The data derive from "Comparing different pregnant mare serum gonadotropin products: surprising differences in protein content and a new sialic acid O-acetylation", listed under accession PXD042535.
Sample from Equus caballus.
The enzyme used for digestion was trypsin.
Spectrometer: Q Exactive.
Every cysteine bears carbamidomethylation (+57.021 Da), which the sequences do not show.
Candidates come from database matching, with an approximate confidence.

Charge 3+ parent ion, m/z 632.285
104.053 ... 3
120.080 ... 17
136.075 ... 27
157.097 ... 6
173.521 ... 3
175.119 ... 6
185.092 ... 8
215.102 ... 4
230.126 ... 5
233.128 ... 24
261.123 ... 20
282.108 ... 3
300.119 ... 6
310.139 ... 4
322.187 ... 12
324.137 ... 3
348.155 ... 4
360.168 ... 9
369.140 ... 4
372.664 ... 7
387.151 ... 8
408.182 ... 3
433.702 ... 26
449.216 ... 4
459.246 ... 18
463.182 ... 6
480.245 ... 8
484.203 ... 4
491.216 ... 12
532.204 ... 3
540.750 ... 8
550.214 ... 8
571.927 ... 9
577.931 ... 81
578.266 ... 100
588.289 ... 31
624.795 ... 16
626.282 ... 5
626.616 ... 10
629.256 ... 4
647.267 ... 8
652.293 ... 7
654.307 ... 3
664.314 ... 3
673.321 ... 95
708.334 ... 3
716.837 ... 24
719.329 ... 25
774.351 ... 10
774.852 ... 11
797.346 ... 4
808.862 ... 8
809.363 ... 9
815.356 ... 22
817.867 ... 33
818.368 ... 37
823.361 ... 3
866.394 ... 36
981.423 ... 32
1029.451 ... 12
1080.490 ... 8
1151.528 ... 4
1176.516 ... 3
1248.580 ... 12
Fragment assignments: 175.119 [y1 +R], 322.187 [y2 +F], 459.246 [y3 +H], 230.126 [y3 2+], 588.289 [y4 +E], 719.329 [y5 +M], 360.168 [y5 2+], 866.394 [y6 +F], 433.702 [y6 2+], 981.423 [y7 +D], 491.216 [y7 2+], 1080.490 [y8 +V], 540.750 [y8 2+], 1151.528 [y9 +A], 1248.580 [y10 +P], 624.795 [y10 2+], 673.321 [y11 2+ +P], 716.837 [y12 2+ +S], 774.351 [y13 2+ +D], 817.867 [y14 2+ +S], 577.931 [y15 3+ +P], 261.123 [b2 +YP], 348.155 [b3 +S], 463.182 [b4 +D], 550.214 [b5 +S], 647.267 [b6 +P], 815.356 [b8 +PA], 1029.451 [b10 +VD], 1176.516 [b11 +F], 664.314 [y11-H2O 2+], 808.862 [y14-H2O 2+], 532.204 [b5-H2O], 629.256 [b6-H2O], 797.346 [b8-H2O], 233.128 [a2], 626.282 [precursor-H2O 3+], 626.616 [precursor-NH3 3+], 157.097 [PS-CO internal], 185.092 [PS internal], 215.102 [VD internal], 282.108 [PSD-H2O internal], 300.119 [PSD internal], 387.151 [PSDS internal], 480.245 [PPAVD internal], 484.203 [PSDSP internal], 104.053 [imm. M], 120.080 [imm. F], 136.075 [imm. Y], 578.266 [y15 3+ isotope], 774.852 [y13 2+ isotope], 809.363 [y14-H2O 2+ isotope], 818.368 [y14 2+ isotope]
Proposed peptide: YPSDSPPAVDFMEHFR, 0.80; PYSDSPPAVDFMEHFR, 0.20
These differ by one swap of neighbours.